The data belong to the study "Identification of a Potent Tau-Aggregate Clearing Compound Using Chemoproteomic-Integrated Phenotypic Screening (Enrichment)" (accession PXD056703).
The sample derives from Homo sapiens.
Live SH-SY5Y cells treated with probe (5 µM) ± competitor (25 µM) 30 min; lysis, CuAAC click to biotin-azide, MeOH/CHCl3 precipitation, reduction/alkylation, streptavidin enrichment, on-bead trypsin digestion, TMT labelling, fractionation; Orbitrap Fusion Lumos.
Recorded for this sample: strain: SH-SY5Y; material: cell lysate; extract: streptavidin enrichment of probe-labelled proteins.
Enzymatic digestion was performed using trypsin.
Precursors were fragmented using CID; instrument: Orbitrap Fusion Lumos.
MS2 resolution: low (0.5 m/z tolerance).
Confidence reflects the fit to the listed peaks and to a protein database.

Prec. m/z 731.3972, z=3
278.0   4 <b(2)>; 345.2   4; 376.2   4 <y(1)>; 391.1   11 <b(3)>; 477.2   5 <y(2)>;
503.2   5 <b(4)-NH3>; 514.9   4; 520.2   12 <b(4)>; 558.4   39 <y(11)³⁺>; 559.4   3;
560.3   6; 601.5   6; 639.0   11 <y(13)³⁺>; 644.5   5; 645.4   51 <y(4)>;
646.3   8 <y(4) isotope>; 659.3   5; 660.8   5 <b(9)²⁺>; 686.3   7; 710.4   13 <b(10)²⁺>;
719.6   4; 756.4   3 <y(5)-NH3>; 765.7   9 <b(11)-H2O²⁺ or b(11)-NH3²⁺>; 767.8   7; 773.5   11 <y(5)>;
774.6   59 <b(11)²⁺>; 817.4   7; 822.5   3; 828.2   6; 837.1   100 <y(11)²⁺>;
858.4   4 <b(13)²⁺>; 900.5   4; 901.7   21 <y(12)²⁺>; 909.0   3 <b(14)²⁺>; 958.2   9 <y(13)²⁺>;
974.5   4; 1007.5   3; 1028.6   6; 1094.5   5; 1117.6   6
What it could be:
1. NYLEPGK[TMT6plex]EC[Carbamidomethyl]VQPATK[TMT6plex] (prob. 0.99)
Mods: a TMT 6/10/11-plex tag on K7, carbamidomethylation on C9 and a TMT 6/10/11-plex tag on K15; Error: -0.7 ppm; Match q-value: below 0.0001; Protein match: Sarcoplasmic/endoplasmic reticulum calcium ATPase 2 (ATP2A2, P16615); Position in protein: 989-1003; Species: Homo sapiens; Measured neutral mass: 2191.170 Da